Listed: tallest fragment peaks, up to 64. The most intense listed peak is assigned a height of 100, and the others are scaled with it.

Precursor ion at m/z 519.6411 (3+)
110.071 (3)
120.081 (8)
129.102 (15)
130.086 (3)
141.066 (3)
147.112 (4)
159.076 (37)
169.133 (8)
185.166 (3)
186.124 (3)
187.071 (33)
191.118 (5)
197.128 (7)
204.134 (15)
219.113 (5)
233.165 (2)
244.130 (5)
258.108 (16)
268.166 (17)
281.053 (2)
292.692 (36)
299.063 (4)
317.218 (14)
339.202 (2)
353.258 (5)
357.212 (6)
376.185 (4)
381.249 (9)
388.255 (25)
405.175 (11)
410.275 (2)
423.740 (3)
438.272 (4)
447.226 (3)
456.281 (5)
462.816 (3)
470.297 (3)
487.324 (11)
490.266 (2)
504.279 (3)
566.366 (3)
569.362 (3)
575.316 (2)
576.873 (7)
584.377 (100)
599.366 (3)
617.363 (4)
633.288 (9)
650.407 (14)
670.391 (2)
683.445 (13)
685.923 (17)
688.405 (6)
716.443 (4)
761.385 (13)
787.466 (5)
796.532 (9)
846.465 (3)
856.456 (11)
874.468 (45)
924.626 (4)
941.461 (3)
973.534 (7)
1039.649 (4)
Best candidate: DAAFLDKLVPVALGK
Confidence: almost certain, 99%
Elemental formula: C73H121N17O20 | Protein match: Trypsin-like protein serine protease typically periplasmic contain C-terminal PDZ domain-like protein (Amuc_0670, B2UPX2) | Position in protein: 142-156 | Organism: Akkermansia muciniphila | Measured neutral mass: 1555.901 Da | Order not shown by the fragments: D1-A2
Peaks accounted for:
110.071 (3) [unknown]
120.081 (8) [immonium F]
129.102 (15) [y1-H2O]
130.086 (3) [y1-NH3]
141.066 (3) [unknown]
147.112 (4) [y1]
159.076 (37) [a2]
169.133 (8) [internal-VP-CO]
185.166 (3) [unknown]
186.124 (3) [y2-H2O]
187.071 (33) [b2]
191.118 (5) [internal-AF-CO]
197.128 (7) [internal-VP]
204.134 (15) [y2]
219.113 (5) [internal-AF]
233.165 (2) [unknown]
244.130 (5) [internal-DK]
258.108 (16) [b3]
268.166 (17) [internal-PVA]
281.053 (2) [unknown]
292.692 (36) [y6²⁺]
299.063 (4) [unknown]
317.218 (14) [y3]
339.202 (2) [unknown]
353.258 (5) [unknown]
357.212 (6) [internal-LDK]
376.185 (4) [internal-FLD]
381.249 (9) [internal-PVAL]
388.255 (25) [y4]
405.175 (11) [b4]
410.275 (2) [unknown]
423.740 (3) [unknown]
438.272 (4) [internal-PVALG]
447.226 (3) [internal-AFLD]
456.281 (5) [internal-DKLV]
462.816 (3) [y9²⁺]
470.297 (3) [y5-NH3]
487.324 (11) [y5]
490.266 (2) [unknown]
504.279 (3) [internal-FLDK]
566.366 (3) [unknown]
569.362 (3) [unknown]
575.316 (2) [unknown]
576.873 (7) [y11²⁺]
584.377 (100) [y6]
599.366 (3) [unknown]
617.363 (4) [unknown]
633.288 (9) [b6]
650.407 (14) [y12²⁺]
670.391 (2) [unknown]
683.445 (13) [y7]
685.923 (17) [y13²⁺]
688.405 (6) [unknown]
716.443 (4) [unknown]
761.385 (13) [b7]
787.466 (5) [unknown]
796.532 (9) [y8]
846.465 (3) [unknown]
856.456 (11) [b8-H2O]
874.468 (45) [b8]
924.626 (4) [y9]
941.461 (3) [unknown]
973.534 (7) [b9]
1039.649 (4) [y10]

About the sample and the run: The sample material stems from Akkermansia muciniphila ATCC BAA-835. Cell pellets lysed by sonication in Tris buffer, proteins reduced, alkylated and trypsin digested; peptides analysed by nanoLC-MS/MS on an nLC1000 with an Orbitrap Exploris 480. Sample details: strain: MucT (ATCC BAA-835); material: cells; medium: basal medium; treatment: vehicle control; time: 21 h. The proteins were cleaved with trypsin. Data were collected with HCD fragmentation on Orbitrap Exploris 480.